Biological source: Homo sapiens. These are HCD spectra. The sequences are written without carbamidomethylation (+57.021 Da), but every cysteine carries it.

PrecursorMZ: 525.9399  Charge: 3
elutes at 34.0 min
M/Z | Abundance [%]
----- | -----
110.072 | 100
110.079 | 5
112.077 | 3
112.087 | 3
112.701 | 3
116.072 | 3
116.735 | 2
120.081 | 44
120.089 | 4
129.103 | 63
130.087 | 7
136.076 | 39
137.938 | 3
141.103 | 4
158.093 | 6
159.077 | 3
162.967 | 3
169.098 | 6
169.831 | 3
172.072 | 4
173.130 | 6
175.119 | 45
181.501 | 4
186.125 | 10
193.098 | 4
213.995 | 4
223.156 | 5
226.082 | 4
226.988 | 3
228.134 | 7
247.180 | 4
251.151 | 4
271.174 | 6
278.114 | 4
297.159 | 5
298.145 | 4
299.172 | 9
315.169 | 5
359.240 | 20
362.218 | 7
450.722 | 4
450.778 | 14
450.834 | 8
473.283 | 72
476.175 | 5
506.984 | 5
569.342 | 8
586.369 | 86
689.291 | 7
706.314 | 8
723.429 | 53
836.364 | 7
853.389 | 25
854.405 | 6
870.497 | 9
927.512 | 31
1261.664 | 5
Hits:
1. KGENGYGFHLNAIR - firm
Formula: C70H106N22O20
Monoisotopic mass: 1574.7954 Da
Precursor error: +1.6 ppm
Intensity explained: 78%
Precursor neutral mass: 1574.798 Da
Order taken from the database: K1-G2, N4-Y6, A12-I13
Assigned peaks:
110.072,immonium H
586.369,y5
473.283,y4
723.429,y6
175.119,y1
120.081,immonium F
136.076,immonium Y
927.512,y8
853.389,b8
359.240,y3
186.125,b2
299.172,internal LNA
870.497,y7
569.342,y5-NH3
706.314,b7
362.218,y6^2
836.364,b8-NH3
689.291,b7-NH3
228.134,internal LN
158.093,y1-NH3
169.098,b2-NH3
271.174,y2-NH3
223.156,internal HL-CO
1261.664,y11
297.159,b3-H2O
315.169,b3
172.072,internal NG
298.145,b3-NH3
278.114,internal GYG
251.151,internal HL
112.087,immonium R-NH3